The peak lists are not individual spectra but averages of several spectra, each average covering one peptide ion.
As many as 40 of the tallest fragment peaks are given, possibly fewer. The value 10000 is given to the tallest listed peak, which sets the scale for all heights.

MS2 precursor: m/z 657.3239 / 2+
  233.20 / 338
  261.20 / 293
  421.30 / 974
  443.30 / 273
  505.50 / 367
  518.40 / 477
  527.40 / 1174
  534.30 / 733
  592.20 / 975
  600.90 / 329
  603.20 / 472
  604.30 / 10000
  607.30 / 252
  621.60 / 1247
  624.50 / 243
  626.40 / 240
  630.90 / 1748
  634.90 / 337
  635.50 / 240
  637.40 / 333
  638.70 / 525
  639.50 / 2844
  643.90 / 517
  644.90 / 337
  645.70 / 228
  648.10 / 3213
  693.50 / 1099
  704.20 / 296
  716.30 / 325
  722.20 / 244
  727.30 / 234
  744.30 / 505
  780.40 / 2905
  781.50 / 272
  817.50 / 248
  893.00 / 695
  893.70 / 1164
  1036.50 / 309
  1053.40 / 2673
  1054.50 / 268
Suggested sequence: IFC(+57.02)LSTSTDAAK - 0.99
PTMs: carbamidomethylation on C3 | Molecular formula: C56H92N14O20S | Bond coverage: 7 of 11 | Protein: Vacuolar protein sorting-associated protein 9b (vps902, O94388) | Position in protein: 130-141 | Organism: Schizosaccharomyces pombe | Order taken from the database: T8-K12
Marked peaks:
505.50  y5
592.20  y6
693.50  y7
780.40  y8
893.70  y9
1053.40  y10
527.40  y10^2
600.90  y11^2
261.20  b2
421.30  b3
534.30  b4
621.60  b5
1036.50  y10-NH3
233.20  a2
648.10  precursor-H2O^2
1054.50  y10+i

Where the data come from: Derived from Schizosaccharomyces pombe. Precursors were fragmented using CID. Low-resolution MS/MS; allow 0.5 m/z on fragment masses.